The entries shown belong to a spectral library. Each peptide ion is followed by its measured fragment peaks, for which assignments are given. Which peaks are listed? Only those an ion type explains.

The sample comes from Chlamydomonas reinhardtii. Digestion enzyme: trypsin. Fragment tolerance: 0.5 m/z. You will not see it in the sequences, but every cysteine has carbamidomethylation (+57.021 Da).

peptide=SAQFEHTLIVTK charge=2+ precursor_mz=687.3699
(248.17,17) [y2], (347.26,16) [y3], (460.35,14) [y4],
(544.56,11) [y9^2+], (573.52,11) [y5], (608.56,35) [y10^2+],
(644.09,10) [y11^2+], (674.48,15) [y6], (678.64,100) [parent-H2O^2+],
(801.49,10) [b7], (811.57,35) [y7], (812.53,22) [y7 M+1],
(914.51,17) [b8], (940.61,25) [y8], (941.58,18) [y8 M+1],
(1027.58,32) [b9], (1028.57,25) [b9 M+1], (1087.70,33) [y9],
(1088.67,20) [y9 M+1], (1126.64,34) [b10], (1127.65,26) [b10 M+1]
Confidence in the match: 99%